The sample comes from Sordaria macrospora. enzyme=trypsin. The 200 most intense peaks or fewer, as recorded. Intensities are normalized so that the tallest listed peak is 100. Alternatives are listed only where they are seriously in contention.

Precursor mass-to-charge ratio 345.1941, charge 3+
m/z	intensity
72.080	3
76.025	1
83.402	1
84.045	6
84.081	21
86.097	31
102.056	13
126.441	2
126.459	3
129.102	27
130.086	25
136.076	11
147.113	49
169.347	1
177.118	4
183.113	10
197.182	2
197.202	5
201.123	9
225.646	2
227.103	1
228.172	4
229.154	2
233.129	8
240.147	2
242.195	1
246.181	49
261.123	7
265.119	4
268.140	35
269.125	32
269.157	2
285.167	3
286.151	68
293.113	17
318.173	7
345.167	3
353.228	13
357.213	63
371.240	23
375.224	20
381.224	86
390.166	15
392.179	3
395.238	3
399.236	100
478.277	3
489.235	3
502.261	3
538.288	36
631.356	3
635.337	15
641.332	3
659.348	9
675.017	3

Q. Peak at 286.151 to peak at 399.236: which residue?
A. Delta = 113.085; match: leucine or isoleucine (L/I) (residue mass 113.084).

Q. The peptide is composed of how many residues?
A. Length: 8 residues.

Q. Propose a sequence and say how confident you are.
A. ERIPYEVK
Confidence in the match: near certain

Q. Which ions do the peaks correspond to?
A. b3+ at 399.236, b3-H2O+ at 381.224, b2+ at 286.151, y3-H2O+ at 357.213, y2+ at 246.181, y1+ at 147.113, y4+ at 538.288, b2-H2O+ at 268.140, b2-NH3+ at 269.125, imm(L/I) at 86.097, y1-H2O+ at 129.102, y1-NH3+ at 130.086, a3+ at 371.240, imm(K-NH3) at 84.081, y3+ at 375.224, int. YE at 293.113, int. PYE at 390.166, y5+ at 635.337, a1+ at 102.056, imm(Y) at 136.076, b5+ at 659.348, int. PY-CO at 233.129, y5++ at 318.173, int. PY at 261.123, imm(E-H2O) at 84.045, y2-H2O+ at 228.172, int. YE-CO at 265.119, int. YEV at 392.179, b5-H2O+ at 641.332, int. PYEV at 489.235, a5+ at 631.356, b4-H2O+ at 478.277, imm(V) at 72.080, y2-NH3+ at 229.154

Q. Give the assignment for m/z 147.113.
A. Identity of m/z 147.113: y1+ - the last residue (K), charge 1+.

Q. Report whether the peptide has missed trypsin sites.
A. 1, namely after R2.